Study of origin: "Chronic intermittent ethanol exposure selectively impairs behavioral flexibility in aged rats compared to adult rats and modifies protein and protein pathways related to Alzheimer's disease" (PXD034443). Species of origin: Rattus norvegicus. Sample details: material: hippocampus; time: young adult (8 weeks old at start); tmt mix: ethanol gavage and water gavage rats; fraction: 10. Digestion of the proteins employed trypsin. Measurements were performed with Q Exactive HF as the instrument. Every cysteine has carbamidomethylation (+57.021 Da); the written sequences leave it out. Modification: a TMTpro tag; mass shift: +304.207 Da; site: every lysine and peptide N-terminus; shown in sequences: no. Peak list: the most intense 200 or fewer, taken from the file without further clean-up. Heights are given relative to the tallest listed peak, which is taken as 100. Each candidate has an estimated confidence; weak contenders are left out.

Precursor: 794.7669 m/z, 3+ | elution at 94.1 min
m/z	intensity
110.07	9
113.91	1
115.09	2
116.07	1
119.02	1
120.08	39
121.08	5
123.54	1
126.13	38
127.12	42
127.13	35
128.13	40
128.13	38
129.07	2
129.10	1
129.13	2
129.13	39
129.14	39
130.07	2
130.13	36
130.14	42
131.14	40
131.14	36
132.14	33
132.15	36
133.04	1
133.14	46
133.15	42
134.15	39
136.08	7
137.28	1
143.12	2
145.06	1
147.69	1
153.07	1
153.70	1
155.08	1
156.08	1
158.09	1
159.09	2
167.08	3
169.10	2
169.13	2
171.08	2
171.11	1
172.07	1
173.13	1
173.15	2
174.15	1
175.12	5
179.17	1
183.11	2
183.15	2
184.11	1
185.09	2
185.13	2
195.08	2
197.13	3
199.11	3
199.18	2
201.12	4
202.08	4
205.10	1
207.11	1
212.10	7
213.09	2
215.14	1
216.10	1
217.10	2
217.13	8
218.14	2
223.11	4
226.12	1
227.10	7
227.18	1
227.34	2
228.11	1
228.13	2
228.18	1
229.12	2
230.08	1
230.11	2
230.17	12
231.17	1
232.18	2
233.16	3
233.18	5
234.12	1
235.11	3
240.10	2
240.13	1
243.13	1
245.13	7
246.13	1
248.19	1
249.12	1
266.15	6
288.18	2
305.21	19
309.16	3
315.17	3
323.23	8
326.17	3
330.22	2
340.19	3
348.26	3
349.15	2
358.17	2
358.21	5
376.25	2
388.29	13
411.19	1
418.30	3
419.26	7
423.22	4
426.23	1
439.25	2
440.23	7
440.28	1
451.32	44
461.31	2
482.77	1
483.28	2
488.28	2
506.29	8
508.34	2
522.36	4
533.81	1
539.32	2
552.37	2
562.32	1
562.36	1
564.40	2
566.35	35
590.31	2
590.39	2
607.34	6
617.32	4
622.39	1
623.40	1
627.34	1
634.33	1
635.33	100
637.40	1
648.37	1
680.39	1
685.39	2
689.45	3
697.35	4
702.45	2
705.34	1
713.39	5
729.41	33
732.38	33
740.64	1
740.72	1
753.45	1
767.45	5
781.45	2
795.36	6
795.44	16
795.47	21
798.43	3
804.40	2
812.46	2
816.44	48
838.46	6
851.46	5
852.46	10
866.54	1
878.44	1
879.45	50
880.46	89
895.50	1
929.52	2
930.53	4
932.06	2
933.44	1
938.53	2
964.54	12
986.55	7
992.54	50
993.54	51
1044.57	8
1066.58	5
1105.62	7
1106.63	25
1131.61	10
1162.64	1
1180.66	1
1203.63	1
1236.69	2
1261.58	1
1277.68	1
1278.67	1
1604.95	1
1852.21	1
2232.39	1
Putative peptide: NSEPFIIFSGGLSYDK
How sure: 0.99
Elemental formula: C98[13C]14H170N20[15N]4O32; Mass error: +1.0 ppm; Explained intensity: 73%; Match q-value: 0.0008; Protein: Syntaxin binding protein 5L (Stxbp5l, D3ZU84); Precursor neutral mass: 2381.279 Da; Residues the ladder does not order: F8-G10
Peak annotations: 120.08 is F immonium, 121.08 is F immonium+i, 126.13 is reporter, 127.12 is reporter, 127.13 is reporter, 128.13 is reporter, 128.13 is reporter, 129.13 is reporter, 129.13 is reporter, 129.14 is reporter, 130.13 is reporter, 130.14 is reporter, 131.14 is reporter, 131.14 is reporter, 132.14 is reporter, 132.15 is reporter, 133.14 is reporter, 133.15 is reporter, 134.15 is reporter, 136.08 is Y immonium, 143.12 is int GL-CO, 145.06 is int SG, 171.11 is int GL, 173.13 is int LS-CO, 183.11 is int LS-H2O, 199.11 is int EP-CO, 199.18 is int II-CO, 201.12 is int LS, 202.08 is int SGG, 207.11 is int FS-CO, 217.10 is int FS-H2O, 217.13 is int PF-CO, 218.14 is int PF-CO+i, 227.10 is int EP, 227.18 is int II, 228.11 is int EP+i, 228.13 is int GGL, 235.11 is int FS, 245.13 is int PF, 246.13 is int PF+i, 305.21 is cleaved tag, 315.17 is int SGGL, 349.15 is int FSGG, 358.21 is int PFI, 419.26 is b1, 451.32 is y1, 488.28 is b2-H2O, 506.29 is b2, 566.35 is y2, 607.34 is a3, 617.32 is b3-H2O, 635.33 is b3, 729.41 is y3, 732.38 is b4, 798.43 is y4-H2O, 816.44 is y4, 851.46 is a5, 879.45 is b5, 929.52 is y5, 964.54 is a6, 986.55 is y6, 992.54 is b6, 993.54 is b6+i, 1105.62 is b7